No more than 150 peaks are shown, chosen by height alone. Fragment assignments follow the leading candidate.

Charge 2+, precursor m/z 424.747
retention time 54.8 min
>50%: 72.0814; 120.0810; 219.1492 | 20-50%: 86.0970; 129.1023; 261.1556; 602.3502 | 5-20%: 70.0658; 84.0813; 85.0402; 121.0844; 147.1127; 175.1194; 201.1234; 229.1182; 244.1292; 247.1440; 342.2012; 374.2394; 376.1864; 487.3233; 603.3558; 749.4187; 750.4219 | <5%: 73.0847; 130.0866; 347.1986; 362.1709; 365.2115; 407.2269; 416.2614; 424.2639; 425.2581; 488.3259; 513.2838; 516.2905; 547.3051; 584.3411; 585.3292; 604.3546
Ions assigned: 147.1127 -> y1 +K, 261.1556 -> y2 +N, 374.2394 -> y3 +L, 487.3233 -> y4 +L, 602.3502 -> y5 +D, 749.4187 -> y6 +F, 247.1440 -> b2 +VF, 362.1709 -> b3 +D, 129.1023 -> y1-H2O, 130.0866 -> y1-NH3, 244.1292 -> y2-NH3, 584.3411 -> y5-H2O, 585.3292 -> y5-NH3, 219.1492 -> a2, 201.1234 -> int. DL-CO, 229.1182 -> int. DL, 342.2012 -> int. DLL, 376.1864 -> int. FDL, 72.0814 -> imm(V), 84.0813 -> imm(K-NH3), 86.0970 -> imm(L/I), 120.0810 -> imm(F), 73.0847 -> imm(V) isotope, 121.0844 -> imm(F) isotope, 488.3259 -> y4 isotope, 603.3558 -> y5 isotope, 604.3546 -> y5 2nd isotope, 750.4219 -> y6 isotope
Peptide candidates:
1) VFDLLNK, probability 0.99
Modifications: none; Elemental formula: C40H65N9O11; Share of listed intensity explained: 92%; Bonds covered: 6 of 6; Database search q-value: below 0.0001; Species: Mus musculus; Precursor neutral mass: 847.479 Da; Residues whose order the peaks leave open: none

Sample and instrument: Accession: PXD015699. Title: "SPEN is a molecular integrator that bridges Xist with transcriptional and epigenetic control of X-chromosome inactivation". The sample derives from Mus musculus. Experimental condition: material: nuclear extract; extract: GFP-trap immunoprecipitate. Digestion enzyme: trypsin. The fragmentation method was HCD, and the measurements were made on Q Exactive HF-X.